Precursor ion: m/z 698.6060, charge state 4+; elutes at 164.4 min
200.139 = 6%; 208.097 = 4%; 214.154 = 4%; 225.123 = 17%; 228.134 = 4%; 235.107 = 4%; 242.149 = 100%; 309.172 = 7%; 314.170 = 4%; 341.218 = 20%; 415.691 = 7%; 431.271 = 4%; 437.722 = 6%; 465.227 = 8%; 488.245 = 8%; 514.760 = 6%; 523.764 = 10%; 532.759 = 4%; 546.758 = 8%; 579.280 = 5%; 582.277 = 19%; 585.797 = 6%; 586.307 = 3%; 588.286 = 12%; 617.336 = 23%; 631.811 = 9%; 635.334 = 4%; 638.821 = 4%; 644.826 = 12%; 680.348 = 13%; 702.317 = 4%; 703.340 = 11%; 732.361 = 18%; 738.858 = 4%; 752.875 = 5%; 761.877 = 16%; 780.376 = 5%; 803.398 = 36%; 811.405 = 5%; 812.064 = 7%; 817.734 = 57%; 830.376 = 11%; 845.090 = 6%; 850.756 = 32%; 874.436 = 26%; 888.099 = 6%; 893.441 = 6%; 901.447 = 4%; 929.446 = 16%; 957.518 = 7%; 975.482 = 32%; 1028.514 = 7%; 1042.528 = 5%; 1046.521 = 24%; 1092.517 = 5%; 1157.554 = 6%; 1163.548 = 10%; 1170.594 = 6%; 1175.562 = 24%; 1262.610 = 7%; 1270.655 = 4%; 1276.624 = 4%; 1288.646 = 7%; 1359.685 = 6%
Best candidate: IQVPFRDGEQVYAIEATAADGEQKR (99%)
Modified residues: none
Molecular formula: C121H191N35O41
Calculated monoisotopic mass: 2790.3937 Da
Precursor mass error: +0.4 ppm
Cleavages seen: 16 of 24
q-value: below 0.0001
Neutral mass: 2790.395 Da
Peak assignments:
242.15,b2+
817.73,y22+++
803.40,y7+
850.76,y23+++
975.48,y9+
874.44,y8+
1046.52,y10+
1175.56,y11+
617.34,y5+
341.22,b3+
732.36,y6+
225.12,b2-NH3+
761.88,y14++
680.35,y13++
588.29,y11++
644.83,y12++
523.76,y10++
488.25,y9++
1028.51,y10-H2O+
309.17,y5++
1288.65,y12+
1170.59,b10+
514.76,y10-H2O++
893.44,y24+++
585.80,b10++
200.14,QV-CO internal
437.72,y8++
1359.69,y13+
1157.55,y11-H2O+
752.88,y14-H2O++
579.28,y11-H2O++
1042.53,b9+
811.41,y15++
214.15,a2+
235.11,YA internal
228.13,QV internal
314.17,AIE internal
702.32,PFRDGE internal
431.27,y3+
635.33,b11++

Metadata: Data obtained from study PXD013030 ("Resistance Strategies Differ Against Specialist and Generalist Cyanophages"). Recorded for this sample: organism: Synechococcus; treatment: cyanophage infection. Enzyme used for proteolysis: trypsin. Note that the data were acquired on Q Exactive with HCD fragmentation.